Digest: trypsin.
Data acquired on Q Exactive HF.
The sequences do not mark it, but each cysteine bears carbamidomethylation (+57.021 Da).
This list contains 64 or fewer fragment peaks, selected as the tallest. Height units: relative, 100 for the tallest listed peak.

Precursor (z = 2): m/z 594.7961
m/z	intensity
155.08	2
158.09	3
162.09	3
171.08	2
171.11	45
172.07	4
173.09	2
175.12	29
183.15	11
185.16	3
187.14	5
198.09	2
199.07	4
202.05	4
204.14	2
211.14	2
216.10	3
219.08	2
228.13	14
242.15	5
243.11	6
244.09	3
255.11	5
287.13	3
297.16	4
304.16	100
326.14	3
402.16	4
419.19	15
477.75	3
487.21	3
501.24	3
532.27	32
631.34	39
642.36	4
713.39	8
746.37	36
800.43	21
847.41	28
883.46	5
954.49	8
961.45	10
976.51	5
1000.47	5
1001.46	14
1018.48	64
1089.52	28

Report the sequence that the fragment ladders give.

The precursor is at m/z 594.7961, its charge is 2+, and its neutral mass is 1187.578 Da.

y ladder from the C-terminus, baseline water + proton = 19.018:
y1 175.12: +156.10 = R
y2 304.16: +129.04 = E
y3 419.19: +115.03 = D
y4 532.27: +113.08 = L/I
y5 631.34: +99.07 = V
y6 746.37: +115.03 = D
y7 847.41: +101.04 = T
y8 961.45: +114.04 = N
y9 1018.48: +57.03 = G
y10 1089.52: +71.04 = A
What is left from the last y ion to MH+: 99.06 = V

In the b series, reading runs from the N-terminus and begins at a proton (1.007):
b2 171.11: +170.10 = a gap consistent with A + V, or G + L/I
b3 228.13: +57.02 = G

The match is the peptide VAGNTDVLDER. Its calculated mass is 1187.578 Da. The masses do not tell L from I, so that choice is not read from the ladders.

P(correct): 99%
Assigned peaks:
* 158.09 = y1-NH3
* 171.11 = b2
* 172.07 = int(GN)
* 175.12 = y1
* 198.09 = int(NT-H2O)
* 216.10 = int(NT)
* 228.13 = b3
* 243.11 = int(AGN)
* 287.13 = y2-NH3
* 304.16 = y2
* 402.16 = y3-NH3
* 419.19 = y3
* 532.27 = y4
* 631.34 = y5
* 746.37 = y6
* 847.41 = y7
* 961.45 = y8
* 1000.47 = y9-H2O
* 1001.46 = y9-NH3
* 1018.48 = y9
* 1089.52 = y10